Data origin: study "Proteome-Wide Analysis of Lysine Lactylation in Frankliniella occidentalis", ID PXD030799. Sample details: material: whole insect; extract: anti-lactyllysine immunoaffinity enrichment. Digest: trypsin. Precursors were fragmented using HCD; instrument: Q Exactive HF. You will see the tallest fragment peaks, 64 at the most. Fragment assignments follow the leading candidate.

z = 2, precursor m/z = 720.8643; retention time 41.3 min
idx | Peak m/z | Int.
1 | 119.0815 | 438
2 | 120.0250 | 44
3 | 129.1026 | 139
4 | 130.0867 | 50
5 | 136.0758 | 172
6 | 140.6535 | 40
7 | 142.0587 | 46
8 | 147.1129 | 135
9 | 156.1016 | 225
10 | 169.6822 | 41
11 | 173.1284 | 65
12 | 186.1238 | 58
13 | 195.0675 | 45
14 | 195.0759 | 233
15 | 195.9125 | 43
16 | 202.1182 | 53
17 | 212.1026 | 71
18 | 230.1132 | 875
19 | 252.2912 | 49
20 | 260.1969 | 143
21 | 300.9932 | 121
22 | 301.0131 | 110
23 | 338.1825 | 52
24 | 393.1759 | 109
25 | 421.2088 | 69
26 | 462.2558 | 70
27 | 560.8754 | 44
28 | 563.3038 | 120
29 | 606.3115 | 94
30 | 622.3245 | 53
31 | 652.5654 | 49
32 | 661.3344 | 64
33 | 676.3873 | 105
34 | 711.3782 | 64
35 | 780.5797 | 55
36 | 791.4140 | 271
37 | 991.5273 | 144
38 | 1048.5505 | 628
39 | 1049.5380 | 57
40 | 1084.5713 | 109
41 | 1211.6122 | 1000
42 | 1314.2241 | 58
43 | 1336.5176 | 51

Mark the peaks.
147.1129 -> y1 +K | 260.1969 -> y2 +L | 462.2558 -> y4 +SD | 563.3038 -> y5 +T | 676.3873 -> y6 +L | 791.4140 -> y7 +D | 991.5273 -> y8 +K(+72.02) | 1048.5505 -> y9 +G | 1211.6122 -> y10 +Y | 606.3115 -> y10^2+ | 230.1132 -> b2 +TQ | 393.1759 -> b3 +Y | 129.1026 -> y1-18 | 130.0867 -> y1-17 | 661.3344 -> y11-18^2+ | 212.1026 -> b2-18 | 202.1182 -> a2 | 421.2088 -> internal-YGK(+72.02) | 136.0758 -> immonium Y

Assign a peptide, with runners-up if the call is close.
TQYGK(+72.02)DLTSDLK
Posterior probability: 90%

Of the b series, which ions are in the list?
b2 and b3.

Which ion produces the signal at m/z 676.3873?
You are looking at y6 at m/z 676.3873, which corresponds to the last 6 residues (LTSDLK), charge 1+.

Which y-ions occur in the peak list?
y1, y2, y4, y5, y6, y7, y8, y9 and y10.